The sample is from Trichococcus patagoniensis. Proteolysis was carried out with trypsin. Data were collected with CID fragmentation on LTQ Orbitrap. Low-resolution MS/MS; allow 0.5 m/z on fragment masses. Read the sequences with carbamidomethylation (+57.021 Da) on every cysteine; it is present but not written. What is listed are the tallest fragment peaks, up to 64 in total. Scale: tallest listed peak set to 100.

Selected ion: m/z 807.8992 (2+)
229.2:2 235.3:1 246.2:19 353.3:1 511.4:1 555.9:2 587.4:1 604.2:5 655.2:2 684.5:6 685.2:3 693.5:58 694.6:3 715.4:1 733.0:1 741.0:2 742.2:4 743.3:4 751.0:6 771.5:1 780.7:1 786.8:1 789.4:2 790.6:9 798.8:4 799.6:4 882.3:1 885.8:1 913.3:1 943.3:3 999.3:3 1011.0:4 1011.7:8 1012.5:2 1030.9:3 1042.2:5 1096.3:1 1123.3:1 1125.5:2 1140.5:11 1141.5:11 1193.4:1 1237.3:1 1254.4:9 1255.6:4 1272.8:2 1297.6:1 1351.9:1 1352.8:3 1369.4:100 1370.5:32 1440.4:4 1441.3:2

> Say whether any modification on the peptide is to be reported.
No modifications to list.

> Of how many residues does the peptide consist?
15 amino acid residues.

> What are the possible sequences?
GGDQVVVRAENEDAR
Estimated probability: 99%

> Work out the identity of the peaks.
246.2  y2
604.2  y5
684.5  y12-H2O++
693.5  y12++
751.0  y13++
798.8  precursor-H2O++
882.3  b9
943.3  y8-NH3
1011.7  b10
1125.5  b11
1140.5  y10-H2O
1141.5  y10-NH3
1254.4  b12
1255.6  b12 iso1
1369.4  b13
1370.5  b13 iso1
1440.4  b14
1441.3  b14 iso1

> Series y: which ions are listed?
y2, y5, y12 and y13.